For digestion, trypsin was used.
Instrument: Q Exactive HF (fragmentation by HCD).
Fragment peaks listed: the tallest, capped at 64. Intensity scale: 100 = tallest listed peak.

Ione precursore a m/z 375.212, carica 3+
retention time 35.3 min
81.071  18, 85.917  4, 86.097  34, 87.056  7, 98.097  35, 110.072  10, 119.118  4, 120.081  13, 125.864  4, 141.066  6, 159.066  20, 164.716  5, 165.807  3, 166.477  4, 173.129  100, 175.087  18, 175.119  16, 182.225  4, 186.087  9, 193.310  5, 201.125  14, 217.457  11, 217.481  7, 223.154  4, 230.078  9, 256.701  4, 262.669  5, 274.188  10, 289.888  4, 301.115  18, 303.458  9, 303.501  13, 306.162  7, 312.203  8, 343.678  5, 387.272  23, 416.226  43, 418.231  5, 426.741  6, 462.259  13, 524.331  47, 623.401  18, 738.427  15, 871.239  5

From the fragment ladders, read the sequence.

In neutral form, the 3+ precursor at m/z 375.212 has a mass of 1122.614 Da.

The y-ion series, read from the C-terminus, with a start of 19.018 (water plus a proton):
y1 175.119: +156.101 = R
y2 274.188: +99.069 = V
y3 387.272: +113.084 = L/I
y4 524.331: +137.059 = H
y5 623.401: +99.070 = V
y6 738.427: +115.026 = D
Last y ion to whole peptide (MH+): 385.19 = residues left unassigned

Result: <385.19>DVHLVR, incomplete where a mass is shown. Any L could be I.

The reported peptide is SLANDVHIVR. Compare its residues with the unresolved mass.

385.19 = SLAN (calculated 385.196)
Its calculated mass is 1122.615 Da, and the precursor gives 1122.614.

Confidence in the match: confident
Assigned peaks:
- 173.129: a2
- 524.331: y4
- 86.097: Imm-L/I
- 387.272: y3
- 301.115: internal AND
- 623.401: y5
- 175.119: y1
- 738.427: y6
- 201.125: b2
- 462.259: y8²⁺
- 274.188: y2
- 110.072: Imm-H
- 230.078: internal ND
- 186.087: internal AN
- 312.203: y5²⁺
- 87.056: Imm-N
- 426.741: y7²⁺
- 262.669: y4²⁺